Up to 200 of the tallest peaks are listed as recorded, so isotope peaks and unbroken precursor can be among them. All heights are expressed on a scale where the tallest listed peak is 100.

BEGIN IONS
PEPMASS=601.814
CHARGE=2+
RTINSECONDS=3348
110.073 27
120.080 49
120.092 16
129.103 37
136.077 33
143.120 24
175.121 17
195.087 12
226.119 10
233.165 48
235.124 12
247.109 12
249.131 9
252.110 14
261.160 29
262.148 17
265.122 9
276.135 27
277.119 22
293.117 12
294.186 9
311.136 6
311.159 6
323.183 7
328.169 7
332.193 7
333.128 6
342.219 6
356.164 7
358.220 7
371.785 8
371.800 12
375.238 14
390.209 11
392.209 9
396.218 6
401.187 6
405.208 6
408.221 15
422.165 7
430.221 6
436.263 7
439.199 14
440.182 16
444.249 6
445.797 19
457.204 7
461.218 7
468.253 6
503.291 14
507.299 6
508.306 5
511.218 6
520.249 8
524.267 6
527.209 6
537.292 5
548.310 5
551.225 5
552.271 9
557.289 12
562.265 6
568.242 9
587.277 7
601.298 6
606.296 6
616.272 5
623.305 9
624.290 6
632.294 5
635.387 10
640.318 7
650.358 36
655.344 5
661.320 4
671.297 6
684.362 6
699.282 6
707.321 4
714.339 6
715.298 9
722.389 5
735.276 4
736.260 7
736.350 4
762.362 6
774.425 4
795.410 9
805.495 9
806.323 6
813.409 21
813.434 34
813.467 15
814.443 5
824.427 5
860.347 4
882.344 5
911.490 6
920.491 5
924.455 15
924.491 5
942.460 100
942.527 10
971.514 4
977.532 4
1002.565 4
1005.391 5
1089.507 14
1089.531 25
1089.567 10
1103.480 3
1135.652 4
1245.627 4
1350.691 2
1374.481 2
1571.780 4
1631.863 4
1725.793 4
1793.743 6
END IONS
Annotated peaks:
mz,ion
175.121,y1
262.148,y2
375.238,y3
503.291,y4
650.358,y5
813.434,y6
942.460,y7
1089.531,y8
261.160,b2
390.209,b3
795.410,y6-H2O
924.455,b7-NH3
233.165,a2
439.199,YFQ internal
440.182,FEY internal
568.242,EYFQ internal
120.080,imm F
136.077,imm Y
814.443,y6 iso1
Proposed sequence: IFEYFQISR
Assignment confidence: very strong, 99%
Runners-up: none in contention
Modified residues: none; Elemental formula: C58H83N13O15; Calculated mass: 1201.6132 Da; Cleavages seen: 8 of 8; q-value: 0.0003; Source protein: Protein disulfide-isomerase-like protein of the testis (Pdilt, Q9DAN1); Position in protein: 319-327; Stretches of unproven order: none

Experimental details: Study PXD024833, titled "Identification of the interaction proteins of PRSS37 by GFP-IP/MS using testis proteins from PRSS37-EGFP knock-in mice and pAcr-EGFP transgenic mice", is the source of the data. Sampled organism(s): Mus musculus. Sample details: material: testis; genotype: pAcr-EGFP transgenic; extract: anti-GFP immunoprecipitation. The proteins underwent trypsin digestion. Source instrument: TripleTOF 5600.